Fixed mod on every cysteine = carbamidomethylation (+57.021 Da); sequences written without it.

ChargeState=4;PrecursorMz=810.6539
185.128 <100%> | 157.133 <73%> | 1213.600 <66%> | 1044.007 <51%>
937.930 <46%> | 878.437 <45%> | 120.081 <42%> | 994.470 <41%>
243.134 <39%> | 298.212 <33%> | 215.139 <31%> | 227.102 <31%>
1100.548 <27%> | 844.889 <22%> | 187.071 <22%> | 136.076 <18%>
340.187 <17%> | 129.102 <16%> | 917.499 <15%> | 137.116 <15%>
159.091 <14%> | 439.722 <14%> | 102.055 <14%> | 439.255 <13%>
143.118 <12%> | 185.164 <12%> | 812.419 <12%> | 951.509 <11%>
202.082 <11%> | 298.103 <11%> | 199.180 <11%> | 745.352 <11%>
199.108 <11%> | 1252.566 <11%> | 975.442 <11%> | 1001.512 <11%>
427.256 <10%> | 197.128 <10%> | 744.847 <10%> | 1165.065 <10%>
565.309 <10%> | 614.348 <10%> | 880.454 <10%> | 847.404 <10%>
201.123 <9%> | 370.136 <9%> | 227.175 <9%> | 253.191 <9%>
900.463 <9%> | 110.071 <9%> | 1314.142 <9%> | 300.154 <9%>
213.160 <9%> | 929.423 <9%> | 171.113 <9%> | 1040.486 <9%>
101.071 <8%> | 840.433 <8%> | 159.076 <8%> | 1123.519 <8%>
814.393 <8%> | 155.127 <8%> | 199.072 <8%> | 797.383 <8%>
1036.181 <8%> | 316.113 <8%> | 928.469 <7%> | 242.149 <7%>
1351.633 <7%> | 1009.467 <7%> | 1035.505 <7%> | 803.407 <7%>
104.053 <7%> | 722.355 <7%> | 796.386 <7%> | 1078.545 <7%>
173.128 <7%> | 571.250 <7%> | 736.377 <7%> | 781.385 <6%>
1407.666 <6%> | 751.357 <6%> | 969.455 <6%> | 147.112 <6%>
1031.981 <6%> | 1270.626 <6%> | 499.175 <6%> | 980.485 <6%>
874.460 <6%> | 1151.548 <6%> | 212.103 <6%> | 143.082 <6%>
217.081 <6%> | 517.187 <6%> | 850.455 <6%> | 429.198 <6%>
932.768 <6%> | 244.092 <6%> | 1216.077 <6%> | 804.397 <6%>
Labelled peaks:
147.112: y1 +K
565.309: y4 +FRN(+0.98)
781.385: y6 +SE
878.437: y7 +P
439.722: y7++
1009.467: y8 +M
1123.519: y9 +N
1252.566: y10 +E
1351.633: y11 +V
744.847: y12++ +H
844.889: y14++ +AE
937.930: y15++ +W
994.470: y16++ +I
1044.007: y17++ +V
1100.548: y18++ +I
1165.065: y19++ +E
1213.600: y20++ +P
1270.626: y21++ +N
1314.142: y22++ +S
185.128: b2 +AL
298.212: b3 +L
427.256: b4 +E
814.393: b8
1040.486: b10 +PE
129.102: y1-H2O
929.423: y15-NH3++
796.386: b8-H2O
157.133: a2
159.076: internal EG-CO
185.164: internal IV-CO
187.071: internal EG
199.072: internal ES-H2O
199.108: internal PE-CO
199.180: internal LL-CO
202.082: internal SN
212.103: internal NP
213.160: internal IV
215.139: internal LE-CO
217.081: internal ES
227.102: internal PE
227.175: internal LL
243.134: internal LE
244.092: internal EN
298.103: internal EGE-H2O
300.154: internal LEG
316.113: internal EGE
340.187: internal PEI
429.198: internal LEGE
439.255: internal PEIV
102.055: immonium E
104.053: immonium M
110.071: immonium H
120.081: immonium F
159.091: immonium W
745.352: y12++ iso1
Sequence: ALLEGESNPEIVIWAEHVENMPSEFRN(+0.98)K, probability 99%
PTMs: deamidation on N27; Chemical formula: C143H219N37O47S; Theoretical neutral mass: 3238.5605 Da; Error: +8.0 ppm; Explained intensity: 74%; Bonds covered: 21 of 27; Organism: Homo sapiens; Measured neutral mass: 3238.586 Da

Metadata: Sample from Homo sapiens. Recorded for this sample: material: prostate tissue, FFPE radical prostatectomy; extract: whole cell protein extract, FASP digest; method: super-SILAC spike-in, SAX fractionation, Q Exactive. Digestion was done with trypsin. Method used for fragmentation: HCD.